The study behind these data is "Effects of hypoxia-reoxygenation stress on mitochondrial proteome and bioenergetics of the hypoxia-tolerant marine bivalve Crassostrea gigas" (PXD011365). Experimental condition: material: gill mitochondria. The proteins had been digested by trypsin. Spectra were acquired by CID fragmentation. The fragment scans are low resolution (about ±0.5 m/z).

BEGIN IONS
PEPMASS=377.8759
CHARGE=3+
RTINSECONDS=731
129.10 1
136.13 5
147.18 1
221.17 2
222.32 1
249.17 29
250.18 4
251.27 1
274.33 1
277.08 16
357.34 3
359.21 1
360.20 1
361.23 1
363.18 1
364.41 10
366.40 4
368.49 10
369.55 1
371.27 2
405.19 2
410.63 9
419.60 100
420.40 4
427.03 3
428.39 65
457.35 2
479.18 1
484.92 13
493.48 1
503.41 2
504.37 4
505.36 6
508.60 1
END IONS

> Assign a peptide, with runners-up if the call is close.
YIQTQHLTK
Match confidence: 99%

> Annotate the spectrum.
m/z 249.17: a2
m/z 277.08: b2
m/z 364.41: y6 2+
m/z 428.39: y7 2+

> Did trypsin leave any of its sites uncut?
None.

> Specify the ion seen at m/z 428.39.
m/z 428.39 is due to y7 2+, that is, the last 7 residues (QTQHLTK), charge 2+.

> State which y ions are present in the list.
y6 and y7.